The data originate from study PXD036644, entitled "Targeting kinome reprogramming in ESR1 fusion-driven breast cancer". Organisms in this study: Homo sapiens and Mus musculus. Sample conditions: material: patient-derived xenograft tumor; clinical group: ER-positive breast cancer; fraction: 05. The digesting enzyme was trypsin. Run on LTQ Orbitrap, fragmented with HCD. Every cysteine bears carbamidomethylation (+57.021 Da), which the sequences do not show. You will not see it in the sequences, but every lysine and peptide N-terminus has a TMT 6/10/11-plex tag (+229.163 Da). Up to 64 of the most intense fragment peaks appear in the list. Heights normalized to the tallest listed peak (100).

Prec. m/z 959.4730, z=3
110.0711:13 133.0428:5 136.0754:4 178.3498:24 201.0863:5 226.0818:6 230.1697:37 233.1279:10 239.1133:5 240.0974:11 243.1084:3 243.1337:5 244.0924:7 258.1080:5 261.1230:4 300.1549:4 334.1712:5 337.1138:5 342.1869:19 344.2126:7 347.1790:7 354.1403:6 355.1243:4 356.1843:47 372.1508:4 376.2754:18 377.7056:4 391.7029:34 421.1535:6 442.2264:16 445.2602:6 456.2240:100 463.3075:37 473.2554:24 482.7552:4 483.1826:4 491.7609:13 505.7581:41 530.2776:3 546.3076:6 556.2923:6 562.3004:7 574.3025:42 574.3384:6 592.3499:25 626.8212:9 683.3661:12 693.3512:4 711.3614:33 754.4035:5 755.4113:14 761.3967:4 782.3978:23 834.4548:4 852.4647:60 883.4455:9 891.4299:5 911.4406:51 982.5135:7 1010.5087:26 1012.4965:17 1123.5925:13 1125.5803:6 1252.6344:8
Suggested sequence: NETHAEVLEQQNELCPYESK
Est. probability: 99%
Mods: only the fixed ones; Molecular formula: C117[13C]8H196N30[15N]2O43S; Matched intensity: 89%; Cleavages seen: 16 of 19; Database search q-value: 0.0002; From protein: DNA excision repair protein ERCC-5 (ERCC5, P28715); Neutral mass: 2875.397 Da
Peak annotations: 110.0711 -> Imm-H, 133.0428 -> Imm-C(cam), 136.0754 -> Imm-Y, 201.0863 -> internal AE, 226.0818 -> internal NE-H2O, 230.1697 -> tag ion, 233.1279 -> internal PY-CO, 239.1133 -> internal TH, 240.0974 -> internal EQ-H2O, 243.1084 -> internal QN, 243.1337 -> internal LE, 244.0924 -> internal NE, 258.1080 -> internal EQ, 261.1230 -> internal PY, 300.1549 -> internal AEV, 344.2126 -> b1, 347.1790 -> b4-H2O++, 354.1403 -> internal QNE-H2O, 356.1843 -> b4++, 372.1508 -> internal QNE, 376.2754 -> y1, 391.7029 -> b5++, 421.1535 -> internal CPY, 445.2602 -> a2, 456.2240 -> b6++, 463.3075 -> y2, 473.2554 -> b2, 505.7581 -> b7++, 546.3076 -> a3, 556.2923 -> b3-H2O, 562.3004 -> b8++, 574.3025 -> b3, 574.3384 -> y3-H2O, 592.3499 -> y3, 626.8212 -> b9++, 683.3661 -> a4, 693.3512 -> b4-H2O, 711.3614 -> b4, 754.4035 -> a5, 755.4113 -> y4, 782.3978 -> b5, 834.4548 -> y5-H2O, 852.4647 -> y5, 883.4455 -> a6, 911.4406 -> b6, 982.5135 -> a7, 1010.5087 -> b7, 1012.4965 -> y6, 1123.5925 -> b8, 1125.5803 -> y7, 1252.6344 -> b9